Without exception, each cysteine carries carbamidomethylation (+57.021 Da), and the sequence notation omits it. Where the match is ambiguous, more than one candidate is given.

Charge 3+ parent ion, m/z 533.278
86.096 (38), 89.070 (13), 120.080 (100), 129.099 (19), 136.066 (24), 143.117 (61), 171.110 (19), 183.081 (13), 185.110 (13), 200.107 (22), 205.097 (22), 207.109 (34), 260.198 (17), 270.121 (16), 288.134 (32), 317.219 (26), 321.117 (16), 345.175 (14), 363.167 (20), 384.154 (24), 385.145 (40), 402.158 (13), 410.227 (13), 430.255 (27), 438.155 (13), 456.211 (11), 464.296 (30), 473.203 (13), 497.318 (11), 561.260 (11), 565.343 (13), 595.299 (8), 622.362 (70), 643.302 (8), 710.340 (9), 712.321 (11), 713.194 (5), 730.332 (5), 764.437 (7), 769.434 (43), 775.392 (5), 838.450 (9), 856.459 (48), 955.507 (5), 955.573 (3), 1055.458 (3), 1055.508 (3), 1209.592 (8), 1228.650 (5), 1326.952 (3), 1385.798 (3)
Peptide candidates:
  GLAQGTDVSFGTFGLK (confidence 99%)
PTMs: none; Molecular formula: C72H112N18O23; Monoisotopic mass: 1596.8148 Da; Matched intensity: 57%; Cleavages seen: 10 of 15; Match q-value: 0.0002; Precursor neutral mass: 1596.812 Da
Peaks accounted for: 86.096 immonium L/I, 120.080 immonium F, 143.117 a2+, 171.110 b2+, 200.107 AQ internal, 205.097 FG internal, 260.198 y2+, 317.219 y3+, 363.167 GTFG internal, 402.158 QGTD internal, 464.296 y4+, 565.343 y5+, 622.362 y6+, 643.302 b7+, 769.434 y7+, 838.450 y8-H2O+, 856.459 y8+, 955.507 y9+, 1228.650 y12+

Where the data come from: Phosphopeptide enrichment by HAMMOC (hydroxy acid-modified metal oxide chromatography) followed by LC-MS/MS; some runs analyse a precipitate fraction. The peptides result from digestion with trypsin.